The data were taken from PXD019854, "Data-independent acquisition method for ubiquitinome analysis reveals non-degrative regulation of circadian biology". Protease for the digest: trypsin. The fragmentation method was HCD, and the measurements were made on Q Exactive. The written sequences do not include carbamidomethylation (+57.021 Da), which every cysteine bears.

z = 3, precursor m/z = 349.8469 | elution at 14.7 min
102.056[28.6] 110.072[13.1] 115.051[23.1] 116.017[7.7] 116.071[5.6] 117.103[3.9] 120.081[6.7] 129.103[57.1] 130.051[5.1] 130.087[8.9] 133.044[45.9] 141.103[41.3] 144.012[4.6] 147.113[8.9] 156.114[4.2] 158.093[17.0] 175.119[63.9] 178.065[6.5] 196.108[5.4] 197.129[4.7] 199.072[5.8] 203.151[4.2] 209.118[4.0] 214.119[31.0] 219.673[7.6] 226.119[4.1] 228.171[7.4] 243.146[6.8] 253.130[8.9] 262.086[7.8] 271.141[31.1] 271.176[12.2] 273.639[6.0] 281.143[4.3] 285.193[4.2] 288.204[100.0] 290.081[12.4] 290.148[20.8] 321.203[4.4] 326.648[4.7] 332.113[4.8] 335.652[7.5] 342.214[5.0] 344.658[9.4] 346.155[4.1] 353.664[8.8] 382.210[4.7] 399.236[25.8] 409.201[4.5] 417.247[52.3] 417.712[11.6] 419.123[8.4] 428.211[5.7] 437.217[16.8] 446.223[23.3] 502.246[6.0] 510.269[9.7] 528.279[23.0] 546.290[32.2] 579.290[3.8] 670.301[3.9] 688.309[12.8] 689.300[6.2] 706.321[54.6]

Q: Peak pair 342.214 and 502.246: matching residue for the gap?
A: Observed 160.032, residue mass 160.031, matched to cysteine (C) with carbamidomethylation.

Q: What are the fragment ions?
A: y(2) (288.204), y(1) (175.119), y(5) (706.321), y(3) (417.247), Imm-C(cam) (133.044), y(4) (546.290), Imm-E (102.056), y(3)-H2O (399.236), y(4)-H2O (528.279), y(1)-NH3 (158.093), y(5)-H2O (688.309), int(CE) (290.081), y(2)-NH3 (271.176), y(5)-H2O++ (344.658), y(5)++ (353.664), int(CEE) (419.123), int(CE-CO) (262.086), y(5)-NH3 (689.300), b(3) (502.246), b(6)-H2O++ (428.211), b(2) (342.214)

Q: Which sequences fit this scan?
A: VK(gg)CEELR (confidence 99%)